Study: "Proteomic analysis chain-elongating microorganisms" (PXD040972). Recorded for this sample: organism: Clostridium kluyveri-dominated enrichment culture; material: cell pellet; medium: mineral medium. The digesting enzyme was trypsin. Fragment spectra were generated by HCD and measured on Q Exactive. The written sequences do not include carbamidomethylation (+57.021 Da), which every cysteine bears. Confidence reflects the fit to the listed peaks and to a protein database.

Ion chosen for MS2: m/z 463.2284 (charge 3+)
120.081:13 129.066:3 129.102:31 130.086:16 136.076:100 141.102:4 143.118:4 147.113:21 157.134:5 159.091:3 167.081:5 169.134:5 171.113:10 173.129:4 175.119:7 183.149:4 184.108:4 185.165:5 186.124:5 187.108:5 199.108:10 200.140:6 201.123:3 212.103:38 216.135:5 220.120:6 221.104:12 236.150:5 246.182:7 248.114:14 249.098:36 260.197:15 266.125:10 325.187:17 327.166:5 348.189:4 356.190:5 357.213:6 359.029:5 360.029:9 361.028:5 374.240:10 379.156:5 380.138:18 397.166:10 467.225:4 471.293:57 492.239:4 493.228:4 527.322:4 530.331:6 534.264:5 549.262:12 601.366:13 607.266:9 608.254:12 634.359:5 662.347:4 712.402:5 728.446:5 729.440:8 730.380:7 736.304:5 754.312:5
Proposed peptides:
* QHMLDEYPNLK (high)
Elemental formula: C61H94N16O19S
Theoretical neutral mass: 1386.6602 Da
Bond coverage: 7 of 10
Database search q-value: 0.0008
Measured neutral mass: 1386.663 Da
Ions assigned:
136.076,imm Y
471.293,y4
212.103,PN internal
249.098,b2-NH3
129.102,y1-H2O
147.113,y1
380.138,b3-NH3
325.187,PNL internal
130.086,y1-NH3
260.197,y2
248.114,b2-H2O
608.254,b5-NH3
374.240,y3
266.125,b2
397.166,b3
607.266,b5-H2O
357.213,y3-NH3
379.156,b3-H2O
634.359,y5
736.304,b6-H2O
236.150,y4++
493.228,b4-NH3
492.239,b4-H2O
184.108,PN-CO internal